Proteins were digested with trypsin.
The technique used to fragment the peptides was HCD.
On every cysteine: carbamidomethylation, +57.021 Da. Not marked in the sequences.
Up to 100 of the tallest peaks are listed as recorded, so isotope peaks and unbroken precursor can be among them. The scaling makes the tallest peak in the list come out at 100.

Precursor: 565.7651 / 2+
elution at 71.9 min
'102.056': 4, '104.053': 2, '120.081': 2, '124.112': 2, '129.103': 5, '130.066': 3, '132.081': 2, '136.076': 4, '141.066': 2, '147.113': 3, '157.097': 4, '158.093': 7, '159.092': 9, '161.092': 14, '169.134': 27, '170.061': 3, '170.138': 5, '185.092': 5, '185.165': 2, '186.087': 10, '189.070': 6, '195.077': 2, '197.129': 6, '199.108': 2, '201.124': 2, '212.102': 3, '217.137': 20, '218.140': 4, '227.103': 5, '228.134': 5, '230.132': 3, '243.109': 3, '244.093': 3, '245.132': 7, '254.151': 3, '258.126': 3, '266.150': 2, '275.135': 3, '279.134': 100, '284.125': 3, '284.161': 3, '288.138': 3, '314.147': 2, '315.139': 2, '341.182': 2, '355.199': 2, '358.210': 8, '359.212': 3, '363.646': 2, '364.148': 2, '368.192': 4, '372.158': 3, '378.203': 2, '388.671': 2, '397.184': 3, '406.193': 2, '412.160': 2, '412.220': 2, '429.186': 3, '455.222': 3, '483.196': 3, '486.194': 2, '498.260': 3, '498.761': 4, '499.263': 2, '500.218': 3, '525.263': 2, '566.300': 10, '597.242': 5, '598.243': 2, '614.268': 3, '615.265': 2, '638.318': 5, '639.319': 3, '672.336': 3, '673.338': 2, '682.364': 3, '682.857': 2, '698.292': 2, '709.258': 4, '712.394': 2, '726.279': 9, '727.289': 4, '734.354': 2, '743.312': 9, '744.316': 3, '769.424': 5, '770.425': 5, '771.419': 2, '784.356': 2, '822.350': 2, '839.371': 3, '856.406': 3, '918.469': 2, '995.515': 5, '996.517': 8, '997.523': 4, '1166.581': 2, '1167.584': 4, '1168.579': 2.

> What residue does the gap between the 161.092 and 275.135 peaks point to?
The step is 114.043; asparagine (N) has residue mass 114.043 and matches it.

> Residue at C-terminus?
Alanine (A)

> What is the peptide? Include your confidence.
WAGNANELNAA, probability 99%

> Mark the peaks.
161.092 (y(2)); 743.312 (b(7)); 726.279 (b(7)-NH3); 159.092 (immonium W); 597.242 (b(6)-NH3); 102.056 (immonium E); 258.126 (b(2)); 230.132 (a(2)); 500.218 (b(5)); 744.316 (b(7) iso1); 483.196 (b(5)-NH3); 429.186 (b(4)); 856.406 (b(8)); 275.135 (y(3)); 614.268 (b(6)); 839.371 (b(8)-NH3); 412.160 (b(4)-NH3); 315.139 (b(3)); 615.265 (b(6) iso1); 598.243 (b(6)-NH3 iso1)